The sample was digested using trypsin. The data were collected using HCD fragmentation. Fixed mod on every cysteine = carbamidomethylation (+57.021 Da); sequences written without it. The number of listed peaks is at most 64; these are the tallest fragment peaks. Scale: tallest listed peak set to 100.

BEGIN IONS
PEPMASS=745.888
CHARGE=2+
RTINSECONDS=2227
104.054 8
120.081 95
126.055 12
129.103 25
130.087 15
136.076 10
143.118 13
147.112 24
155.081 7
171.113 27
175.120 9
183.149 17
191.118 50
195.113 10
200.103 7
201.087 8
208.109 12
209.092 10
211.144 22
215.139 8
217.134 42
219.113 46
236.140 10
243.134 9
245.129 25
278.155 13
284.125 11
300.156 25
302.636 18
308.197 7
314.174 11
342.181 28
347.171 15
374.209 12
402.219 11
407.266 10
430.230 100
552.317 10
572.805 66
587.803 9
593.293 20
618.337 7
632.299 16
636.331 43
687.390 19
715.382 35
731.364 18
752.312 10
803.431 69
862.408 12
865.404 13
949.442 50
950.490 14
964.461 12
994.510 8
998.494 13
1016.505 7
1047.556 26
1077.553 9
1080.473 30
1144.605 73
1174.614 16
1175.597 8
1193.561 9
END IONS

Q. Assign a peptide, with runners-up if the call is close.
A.
1. FAQPPFPLYPGEK (99%)

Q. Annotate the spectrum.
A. 120.081 imm. F | 129.103 y(1)-H2O | 130.087 y(1)-NH3 | 136.076 imm. Y | 147.112 y(1) | 155.081 PG internal | 183.149 PL-CO internal | 191.118 a(2) | 195.113 PP internal | 200.103 AQ internal | 211.144 PL internal | 217.134 PF-CO internal | 219.113 b(2) | 245.129 PF internal | 284.125 PGE internal | 342.181 PPF internal | 347.171 b(3) | 374.209 PLY internal | 402.219 y(7)++ | 430.230 y(4) | 552.317 PPFPL internal | 572.805 y(10)++ | 593.293 y(5) | 715.382 PPFPLY internal | 803.431 y(7) | 1047.556 y(9) | 1144.605 y(10)
Looks chimeric with: VAELMSMVEEAGAR (2+), giving 171.113 b(2) | 175.120 y(1) | 300.156 b(3) | 632.299 y(6) | 731.364 y(7) | 862.408 y(8) | 949.442 y(9) | 1193.561 y(11)